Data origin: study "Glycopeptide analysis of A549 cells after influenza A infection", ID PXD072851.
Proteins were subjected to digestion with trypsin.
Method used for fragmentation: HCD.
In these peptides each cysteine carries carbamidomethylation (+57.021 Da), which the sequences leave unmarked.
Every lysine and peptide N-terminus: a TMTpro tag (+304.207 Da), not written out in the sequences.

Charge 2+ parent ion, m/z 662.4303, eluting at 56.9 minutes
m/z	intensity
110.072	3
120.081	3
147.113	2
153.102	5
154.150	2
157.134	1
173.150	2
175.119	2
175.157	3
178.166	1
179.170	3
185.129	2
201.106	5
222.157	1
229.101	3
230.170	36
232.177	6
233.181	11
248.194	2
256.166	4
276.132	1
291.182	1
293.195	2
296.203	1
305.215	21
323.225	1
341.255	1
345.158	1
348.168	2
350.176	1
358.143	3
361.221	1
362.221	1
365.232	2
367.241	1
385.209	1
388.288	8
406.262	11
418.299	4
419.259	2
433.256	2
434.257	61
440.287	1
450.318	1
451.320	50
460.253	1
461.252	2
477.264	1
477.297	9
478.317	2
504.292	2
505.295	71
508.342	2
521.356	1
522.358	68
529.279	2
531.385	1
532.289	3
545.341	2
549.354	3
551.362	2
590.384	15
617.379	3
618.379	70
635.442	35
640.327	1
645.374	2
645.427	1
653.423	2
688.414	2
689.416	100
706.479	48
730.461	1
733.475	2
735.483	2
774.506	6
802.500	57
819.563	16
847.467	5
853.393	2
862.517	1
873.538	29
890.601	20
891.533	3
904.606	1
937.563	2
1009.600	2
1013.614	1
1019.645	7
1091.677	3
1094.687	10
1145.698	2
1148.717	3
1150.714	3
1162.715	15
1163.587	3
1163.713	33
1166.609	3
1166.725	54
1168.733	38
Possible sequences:
* EAIAIAK 0.99
Molecular formula: C48[13C]14H108N10[15N]4O16
Monoisotopic mass: 1322.8419 Da
Precursor error: +3.1 ppm
Bond coverage: 6 of 6
Observed mass: 1322.846 Da
Order taken from the database: none
Identified fragments: internal-AI-CO = 157.134; internal-AI = 185.129; internal-AIA = 256.166; cleaved tag = 305.215; a(1)+ = 406.262; b(1)+ = 434.257; y(1)+ = 451.320; a(2)+ = 477.297; b(2)+ = 505.295; y(2)+ = 522.358; a(3)+ = 590.384; b(3)+ = 618.379; y(3)+ = 635.442; p-H2O++ = 653.423; b(4)+ = 689.416; y(4)+ = 706.479; a(5)+ = 774.506; b(5)+ = 802.500; y(5)+ = 819.563; b(6)+ = 873.538; y(6)+ = 890.601